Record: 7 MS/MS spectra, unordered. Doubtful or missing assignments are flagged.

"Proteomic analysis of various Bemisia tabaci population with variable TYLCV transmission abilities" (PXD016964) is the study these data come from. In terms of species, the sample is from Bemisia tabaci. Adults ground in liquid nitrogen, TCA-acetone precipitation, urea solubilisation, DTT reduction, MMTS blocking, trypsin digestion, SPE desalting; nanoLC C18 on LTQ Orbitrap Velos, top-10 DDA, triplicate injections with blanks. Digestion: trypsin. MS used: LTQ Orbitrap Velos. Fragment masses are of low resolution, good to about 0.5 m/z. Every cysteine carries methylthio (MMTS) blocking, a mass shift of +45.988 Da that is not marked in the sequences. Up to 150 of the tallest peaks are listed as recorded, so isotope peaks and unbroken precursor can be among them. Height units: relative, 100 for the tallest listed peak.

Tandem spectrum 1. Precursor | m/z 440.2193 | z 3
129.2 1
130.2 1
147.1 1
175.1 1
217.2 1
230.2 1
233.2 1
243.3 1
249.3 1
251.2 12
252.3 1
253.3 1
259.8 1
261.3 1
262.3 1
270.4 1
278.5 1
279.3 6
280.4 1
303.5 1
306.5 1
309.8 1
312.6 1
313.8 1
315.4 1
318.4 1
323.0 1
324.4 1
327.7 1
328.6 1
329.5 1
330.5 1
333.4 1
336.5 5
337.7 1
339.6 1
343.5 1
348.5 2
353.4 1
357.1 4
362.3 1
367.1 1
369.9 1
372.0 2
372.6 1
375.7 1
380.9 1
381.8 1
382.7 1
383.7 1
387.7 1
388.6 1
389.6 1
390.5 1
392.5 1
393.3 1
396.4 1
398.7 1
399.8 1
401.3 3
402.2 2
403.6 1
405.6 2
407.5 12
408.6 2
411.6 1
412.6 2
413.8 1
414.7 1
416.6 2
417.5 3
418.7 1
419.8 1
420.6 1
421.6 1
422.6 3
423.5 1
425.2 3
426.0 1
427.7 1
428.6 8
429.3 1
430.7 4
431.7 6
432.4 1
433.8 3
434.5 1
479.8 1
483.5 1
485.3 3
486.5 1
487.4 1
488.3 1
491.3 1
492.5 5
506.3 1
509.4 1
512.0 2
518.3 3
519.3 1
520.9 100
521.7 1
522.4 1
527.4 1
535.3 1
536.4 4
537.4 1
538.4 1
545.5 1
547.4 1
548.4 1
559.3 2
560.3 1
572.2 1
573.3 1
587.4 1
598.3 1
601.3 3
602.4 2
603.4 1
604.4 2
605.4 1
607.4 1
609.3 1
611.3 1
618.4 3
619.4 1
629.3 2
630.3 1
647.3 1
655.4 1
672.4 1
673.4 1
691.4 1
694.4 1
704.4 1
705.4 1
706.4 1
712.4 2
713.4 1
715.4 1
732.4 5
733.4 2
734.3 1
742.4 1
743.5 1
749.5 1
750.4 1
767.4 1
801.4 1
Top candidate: DYGVATGGIHGSGK
P(correct): 0.80
Also possible: none
Peak identities:
mz,ion
251.2,a2
279.3,b2
357.1,y8++
407.5,y9++
485.3,y5
486.5,y5 13C
492.5,y11++
520.9,y12++
712.4,y8
713.4,y8 13C

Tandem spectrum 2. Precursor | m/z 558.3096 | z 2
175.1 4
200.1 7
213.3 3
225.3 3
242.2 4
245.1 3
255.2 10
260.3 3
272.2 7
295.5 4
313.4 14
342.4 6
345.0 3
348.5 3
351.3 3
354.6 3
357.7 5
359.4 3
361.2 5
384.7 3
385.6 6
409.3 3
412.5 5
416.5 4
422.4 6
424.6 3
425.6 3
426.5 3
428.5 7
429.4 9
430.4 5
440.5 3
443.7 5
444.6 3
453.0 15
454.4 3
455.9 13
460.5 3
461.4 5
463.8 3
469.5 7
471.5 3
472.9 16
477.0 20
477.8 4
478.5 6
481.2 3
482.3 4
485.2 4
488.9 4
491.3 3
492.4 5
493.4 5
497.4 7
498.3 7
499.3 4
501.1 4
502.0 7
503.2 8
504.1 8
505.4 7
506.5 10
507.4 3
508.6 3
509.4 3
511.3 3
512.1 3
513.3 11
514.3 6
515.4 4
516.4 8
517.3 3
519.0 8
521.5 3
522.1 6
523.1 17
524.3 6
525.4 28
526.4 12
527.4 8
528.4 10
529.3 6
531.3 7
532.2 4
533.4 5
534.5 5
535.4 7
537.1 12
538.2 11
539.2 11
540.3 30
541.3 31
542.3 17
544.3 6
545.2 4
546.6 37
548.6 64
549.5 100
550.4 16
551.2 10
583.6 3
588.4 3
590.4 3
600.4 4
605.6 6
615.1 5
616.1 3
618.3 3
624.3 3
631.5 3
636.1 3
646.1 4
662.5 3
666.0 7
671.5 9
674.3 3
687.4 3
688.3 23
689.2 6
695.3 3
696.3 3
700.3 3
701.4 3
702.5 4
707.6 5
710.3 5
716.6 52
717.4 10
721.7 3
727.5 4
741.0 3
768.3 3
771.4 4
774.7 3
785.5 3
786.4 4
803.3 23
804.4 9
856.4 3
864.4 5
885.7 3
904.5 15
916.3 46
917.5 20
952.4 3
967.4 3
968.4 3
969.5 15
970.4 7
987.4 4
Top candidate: AKLDNNEALK
P(correct): 0.75
Also possible: none
Peak identities:
mz,ion
200.1,b2
549.5,parent-H2O++
688.3,y6
689.2,y6 13C
768.3,b7-NH3
803.3,y7
804.4,y7 13C
856.4,b8
916.3,y8
917.5,y8 13C
969.5,b9
970.4,b9 13C

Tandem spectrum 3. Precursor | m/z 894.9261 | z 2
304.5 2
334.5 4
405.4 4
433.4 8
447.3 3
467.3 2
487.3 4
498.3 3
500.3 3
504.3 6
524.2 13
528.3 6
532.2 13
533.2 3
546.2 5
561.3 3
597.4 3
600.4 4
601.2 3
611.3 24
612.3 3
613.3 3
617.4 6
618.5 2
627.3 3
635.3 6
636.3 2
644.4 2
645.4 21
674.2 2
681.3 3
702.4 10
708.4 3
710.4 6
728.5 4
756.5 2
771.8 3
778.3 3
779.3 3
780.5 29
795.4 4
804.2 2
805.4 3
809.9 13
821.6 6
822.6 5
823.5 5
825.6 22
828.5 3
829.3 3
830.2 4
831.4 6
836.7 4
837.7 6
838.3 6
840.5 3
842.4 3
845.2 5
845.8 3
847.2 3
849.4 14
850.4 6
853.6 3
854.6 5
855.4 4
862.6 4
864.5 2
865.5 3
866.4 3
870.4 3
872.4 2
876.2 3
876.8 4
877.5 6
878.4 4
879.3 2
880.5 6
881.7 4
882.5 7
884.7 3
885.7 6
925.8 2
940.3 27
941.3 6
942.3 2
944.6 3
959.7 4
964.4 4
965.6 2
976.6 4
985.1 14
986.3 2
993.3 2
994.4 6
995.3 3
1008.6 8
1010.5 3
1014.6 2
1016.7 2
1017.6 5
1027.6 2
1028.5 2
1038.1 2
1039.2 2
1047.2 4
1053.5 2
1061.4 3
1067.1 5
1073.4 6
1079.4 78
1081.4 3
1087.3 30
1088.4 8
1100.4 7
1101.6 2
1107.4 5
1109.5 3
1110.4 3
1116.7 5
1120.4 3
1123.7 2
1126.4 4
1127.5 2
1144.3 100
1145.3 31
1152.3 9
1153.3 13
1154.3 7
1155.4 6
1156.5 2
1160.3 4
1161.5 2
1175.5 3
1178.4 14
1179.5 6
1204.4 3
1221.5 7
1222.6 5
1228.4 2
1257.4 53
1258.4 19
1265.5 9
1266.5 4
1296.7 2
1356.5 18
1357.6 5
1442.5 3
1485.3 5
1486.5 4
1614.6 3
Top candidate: not identified

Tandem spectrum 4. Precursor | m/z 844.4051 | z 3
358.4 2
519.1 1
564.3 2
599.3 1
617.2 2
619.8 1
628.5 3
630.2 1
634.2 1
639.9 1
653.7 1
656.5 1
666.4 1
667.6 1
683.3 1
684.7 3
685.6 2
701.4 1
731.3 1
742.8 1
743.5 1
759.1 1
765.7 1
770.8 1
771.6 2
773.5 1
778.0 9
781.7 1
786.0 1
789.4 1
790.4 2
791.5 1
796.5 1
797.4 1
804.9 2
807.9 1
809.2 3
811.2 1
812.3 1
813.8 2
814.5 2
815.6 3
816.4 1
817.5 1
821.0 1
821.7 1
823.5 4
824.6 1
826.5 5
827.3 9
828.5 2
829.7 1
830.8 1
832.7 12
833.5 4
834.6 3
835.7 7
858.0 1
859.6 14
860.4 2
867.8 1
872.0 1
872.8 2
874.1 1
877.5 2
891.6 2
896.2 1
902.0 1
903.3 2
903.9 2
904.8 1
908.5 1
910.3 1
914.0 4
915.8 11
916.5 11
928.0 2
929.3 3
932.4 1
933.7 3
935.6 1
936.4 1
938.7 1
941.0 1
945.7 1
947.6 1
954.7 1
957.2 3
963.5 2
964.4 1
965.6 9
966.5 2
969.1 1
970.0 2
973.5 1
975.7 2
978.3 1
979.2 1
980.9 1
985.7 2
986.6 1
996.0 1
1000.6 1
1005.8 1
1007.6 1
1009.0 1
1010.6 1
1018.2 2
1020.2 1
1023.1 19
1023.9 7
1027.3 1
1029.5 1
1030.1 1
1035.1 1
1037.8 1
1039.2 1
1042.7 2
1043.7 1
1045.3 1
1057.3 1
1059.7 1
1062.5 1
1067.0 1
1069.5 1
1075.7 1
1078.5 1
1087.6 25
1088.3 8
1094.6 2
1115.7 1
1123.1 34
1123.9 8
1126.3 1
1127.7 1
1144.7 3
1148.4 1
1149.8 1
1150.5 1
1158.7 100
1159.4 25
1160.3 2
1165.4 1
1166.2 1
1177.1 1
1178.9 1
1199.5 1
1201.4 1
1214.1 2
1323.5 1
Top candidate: SQAAEDVLYWLQNFQEDYRR
P(correct): 0.99
Also possible: none
Peak identities:
mz,ion
628.5,y9++
684.7,y10++
778.0,y11++
815.6,y19+++
859.6,y12++
915.8,y13++
965.6,y14++
1023.1,y15++
1087.6,y16++
1123.1,y17++
1158.7,y18++

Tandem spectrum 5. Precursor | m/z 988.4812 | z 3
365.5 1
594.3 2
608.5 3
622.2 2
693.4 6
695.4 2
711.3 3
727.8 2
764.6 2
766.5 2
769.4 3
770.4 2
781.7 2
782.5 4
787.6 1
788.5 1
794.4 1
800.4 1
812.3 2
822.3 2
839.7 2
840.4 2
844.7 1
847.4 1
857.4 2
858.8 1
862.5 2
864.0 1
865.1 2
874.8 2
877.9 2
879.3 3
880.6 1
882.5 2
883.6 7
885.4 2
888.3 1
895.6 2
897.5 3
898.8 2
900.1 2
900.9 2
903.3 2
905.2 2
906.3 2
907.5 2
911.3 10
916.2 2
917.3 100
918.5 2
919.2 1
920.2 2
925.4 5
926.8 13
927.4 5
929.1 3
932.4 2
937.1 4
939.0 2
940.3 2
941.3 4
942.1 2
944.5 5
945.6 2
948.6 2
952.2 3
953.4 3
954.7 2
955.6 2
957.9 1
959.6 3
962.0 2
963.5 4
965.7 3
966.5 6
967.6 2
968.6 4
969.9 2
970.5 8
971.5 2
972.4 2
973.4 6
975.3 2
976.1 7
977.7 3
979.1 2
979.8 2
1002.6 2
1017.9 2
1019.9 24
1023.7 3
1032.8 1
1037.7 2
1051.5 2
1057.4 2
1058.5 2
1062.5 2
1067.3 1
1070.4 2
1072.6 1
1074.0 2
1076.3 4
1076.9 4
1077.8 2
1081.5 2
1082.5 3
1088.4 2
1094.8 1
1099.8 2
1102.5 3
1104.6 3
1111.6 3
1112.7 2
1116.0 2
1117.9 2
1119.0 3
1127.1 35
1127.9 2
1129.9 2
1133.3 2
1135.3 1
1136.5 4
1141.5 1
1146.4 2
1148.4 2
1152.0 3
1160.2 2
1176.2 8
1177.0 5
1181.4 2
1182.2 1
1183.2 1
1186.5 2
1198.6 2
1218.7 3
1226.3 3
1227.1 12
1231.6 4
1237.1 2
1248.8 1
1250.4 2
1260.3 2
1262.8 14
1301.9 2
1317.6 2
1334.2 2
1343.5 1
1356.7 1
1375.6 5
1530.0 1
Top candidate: VDPQATVTIWSSDSNQAHEPPVNIVMK
P(correct): 0.90
Also possible: none
Peak identities:
mz,ion
693.4,b7-H2O
711.3,b7
812.3,b8
883.6,y16++
897.5,y8
911.3,y25-H2O+++
917.3,y25+++
925.4,b9
926.8,y17++
1019.9,y18++
1111.6,b10
1112.7,b10 13C
1127.1,y20++
1198.6,b11
1227.1,y22++
1262.8,y23++

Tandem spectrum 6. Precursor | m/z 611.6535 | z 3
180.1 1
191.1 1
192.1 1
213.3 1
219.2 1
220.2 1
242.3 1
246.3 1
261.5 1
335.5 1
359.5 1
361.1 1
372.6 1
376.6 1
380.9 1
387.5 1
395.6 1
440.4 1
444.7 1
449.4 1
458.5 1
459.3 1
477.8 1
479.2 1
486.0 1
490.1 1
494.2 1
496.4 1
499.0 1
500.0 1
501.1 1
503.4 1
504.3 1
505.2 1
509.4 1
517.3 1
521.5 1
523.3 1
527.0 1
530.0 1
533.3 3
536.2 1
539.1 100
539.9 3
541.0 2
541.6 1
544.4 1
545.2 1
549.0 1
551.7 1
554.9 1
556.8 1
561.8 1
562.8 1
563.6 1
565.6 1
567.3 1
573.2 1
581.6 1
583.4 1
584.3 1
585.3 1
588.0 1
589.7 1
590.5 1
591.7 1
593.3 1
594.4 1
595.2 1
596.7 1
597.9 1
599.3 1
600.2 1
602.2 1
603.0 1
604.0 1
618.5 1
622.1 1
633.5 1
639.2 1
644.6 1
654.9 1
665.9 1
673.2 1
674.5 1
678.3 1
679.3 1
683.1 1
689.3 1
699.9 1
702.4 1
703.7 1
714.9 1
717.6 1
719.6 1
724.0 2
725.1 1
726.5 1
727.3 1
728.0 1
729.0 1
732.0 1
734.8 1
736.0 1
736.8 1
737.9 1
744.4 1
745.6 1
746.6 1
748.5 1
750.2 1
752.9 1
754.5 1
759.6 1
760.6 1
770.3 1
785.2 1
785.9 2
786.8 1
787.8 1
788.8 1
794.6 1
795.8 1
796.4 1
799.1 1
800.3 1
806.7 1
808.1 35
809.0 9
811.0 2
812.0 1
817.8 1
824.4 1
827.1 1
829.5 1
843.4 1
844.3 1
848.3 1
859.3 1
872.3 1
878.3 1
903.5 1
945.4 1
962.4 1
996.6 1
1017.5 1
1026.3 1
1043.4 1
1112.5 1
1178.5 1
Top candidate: no peptide assigned

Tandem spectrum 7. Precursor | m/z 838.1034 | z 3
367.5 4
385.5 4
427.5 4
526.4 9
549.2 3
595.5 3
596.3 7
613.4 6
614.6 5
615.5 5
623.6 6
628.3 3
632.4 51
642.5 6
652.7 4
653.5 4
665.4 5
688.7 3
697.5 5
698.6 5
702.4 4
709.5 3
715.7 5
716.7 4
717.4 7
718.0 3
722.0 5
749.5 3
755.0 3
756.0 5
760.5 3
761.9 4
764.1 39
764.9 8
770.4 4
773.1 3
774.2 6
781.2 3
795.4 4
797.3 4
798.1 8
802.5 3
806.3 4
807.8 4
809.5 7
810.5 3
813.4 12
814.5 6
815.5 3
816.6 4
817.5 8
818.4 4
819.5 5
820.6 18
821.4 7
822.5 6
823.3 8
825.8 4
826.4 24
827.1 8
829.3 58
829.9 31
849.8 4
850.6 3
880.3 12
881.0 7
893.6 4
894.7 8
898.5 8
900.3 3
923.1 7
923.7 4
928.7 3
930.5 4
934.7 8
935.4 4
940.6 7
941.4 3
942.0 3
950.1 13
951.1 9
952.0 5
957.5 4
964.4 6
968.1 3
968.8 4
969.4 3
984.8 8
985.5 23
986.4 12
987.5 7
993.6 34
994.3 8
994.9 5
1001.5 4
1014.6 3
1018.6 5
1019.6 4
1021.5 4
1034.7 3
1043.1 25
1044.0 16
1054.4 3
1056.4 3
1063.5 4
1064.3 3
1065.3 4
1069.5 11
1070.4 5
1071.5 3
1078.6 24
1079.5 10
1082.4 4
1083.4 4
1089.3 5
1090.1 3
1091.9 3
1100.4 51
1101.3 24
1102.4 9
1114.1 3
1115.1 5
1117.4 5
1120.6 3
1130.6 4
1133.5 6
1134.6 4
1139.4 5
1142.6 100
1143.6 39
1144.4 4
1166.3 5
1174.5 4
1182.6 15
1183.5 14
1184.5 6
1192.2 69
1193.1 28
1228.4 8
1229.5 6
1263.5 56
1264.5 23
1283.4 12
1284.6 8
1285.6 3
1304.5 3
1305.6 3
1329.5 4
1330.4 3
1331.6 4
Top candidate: unidentified